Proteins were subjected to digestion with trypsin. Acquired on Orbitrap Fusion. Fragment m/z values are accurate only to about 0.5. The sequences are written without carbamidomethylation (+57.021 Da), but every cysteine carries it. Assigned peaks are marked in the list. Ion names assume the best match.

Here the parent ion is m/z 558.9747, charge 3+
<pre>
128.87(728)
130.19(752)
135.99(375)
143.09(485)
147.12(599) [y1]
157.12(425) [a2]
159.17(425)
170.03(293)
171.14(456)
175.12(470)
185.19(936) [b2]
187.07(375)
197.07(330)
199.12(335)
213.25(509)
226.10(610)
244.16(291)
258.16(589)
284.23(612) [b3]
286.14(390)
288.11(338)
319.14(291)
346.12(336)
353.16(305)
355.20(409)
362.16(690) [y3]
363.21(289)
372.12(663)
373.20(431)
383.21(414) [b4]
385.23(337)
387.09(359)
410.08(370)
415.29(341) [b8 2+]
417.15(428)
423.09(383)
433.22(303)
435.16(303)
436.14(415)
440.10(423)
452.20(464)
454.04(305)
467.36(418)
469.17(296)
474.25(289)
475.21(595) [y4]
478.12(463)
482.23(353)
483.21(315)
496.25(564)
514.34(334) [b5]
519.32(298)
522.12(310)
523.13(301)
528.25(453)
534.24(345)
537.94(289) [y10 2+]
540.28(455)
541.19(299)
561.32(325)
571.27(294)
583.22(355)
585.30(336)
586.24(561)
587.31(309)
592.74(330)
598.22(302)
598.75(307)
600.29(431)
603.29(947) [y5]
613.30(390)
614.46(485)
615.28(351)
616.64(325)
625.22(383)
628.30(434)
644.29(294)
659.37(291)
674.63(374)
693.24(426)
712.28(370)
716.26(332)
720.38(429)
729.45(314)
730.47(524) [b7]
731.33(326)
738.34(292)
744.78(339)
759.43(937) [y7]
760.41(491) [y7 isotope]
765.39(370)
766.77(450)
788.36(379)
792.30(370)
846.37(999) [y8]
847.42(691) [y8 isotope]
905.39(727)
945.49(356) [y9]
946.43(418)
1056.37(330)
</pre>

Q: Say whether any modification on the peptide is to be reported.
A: No, there is none to report.

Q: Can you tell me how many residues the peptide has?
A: The peptide has 16 residues.

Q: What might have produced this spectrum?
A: IAVVMSEVSGVQISQK
Certainty: near certain

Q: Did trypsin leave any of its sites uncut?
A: No missed sites.